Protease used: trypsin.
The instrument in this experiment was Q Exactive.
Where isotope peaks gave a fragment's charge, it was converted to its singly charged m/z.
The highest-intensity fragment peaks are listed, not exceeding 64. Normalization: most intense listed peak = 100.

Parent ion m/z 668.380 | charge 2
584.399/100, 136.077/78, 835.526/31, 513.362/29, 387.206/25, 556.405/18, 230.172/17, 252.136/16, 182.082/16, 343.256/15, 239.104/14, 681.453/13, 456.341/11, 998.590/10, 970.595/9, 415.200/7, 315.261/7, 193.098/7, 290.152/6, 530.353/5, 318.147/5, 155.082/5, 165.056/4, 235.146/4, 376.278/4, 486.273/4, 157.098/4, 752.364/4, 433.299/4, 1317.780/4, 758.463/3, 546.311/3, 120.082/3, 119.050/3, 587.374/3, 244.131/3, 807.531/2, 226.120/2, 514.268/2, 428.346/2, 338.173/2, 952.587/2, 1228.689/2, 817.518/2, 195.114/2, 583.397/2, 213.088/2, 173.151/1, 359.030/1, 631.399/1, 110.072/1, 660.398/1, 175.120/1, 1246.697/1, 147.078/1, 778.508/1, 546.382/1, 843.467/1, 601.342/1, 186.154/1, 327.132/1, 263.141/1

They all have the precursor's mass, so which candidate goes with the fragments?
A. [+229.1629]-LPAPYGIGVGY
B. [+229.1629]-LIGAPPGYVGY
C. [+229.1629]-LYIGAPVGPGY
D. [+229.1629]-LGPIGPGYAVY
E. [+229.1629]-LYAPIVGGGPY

B.

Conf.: 0.99
Assigned peaks: 136.077 = imm. Y, 155.082 = internal PG, 157.098 = internal VG, 182.082 = y1, 195.114 = internal PP, 226.120 = internal GAP, 230.172 = cleaved tag, 235.146 = internal YV-CO, 239.104 = y2, 252.136 = internal PPG, 263.141 = internal YV, 315.261 = a1, 318.147 = internal PGY, 338.173 = y3, 343.256 = b1, 415.200 = internal PPGY, 428.346 = a2, 456.341 = b2, 513.362 = b3, 514.268 = internal PPGYV, 556.405 = a4, 584.399 = b4, 681.453 = b5, 752.364 = y7, 778.508 = b6, 807.531 = a7, 817.518 = b7-H2O, 835.526 = b7, 970.595 = a8, 998.590 = b8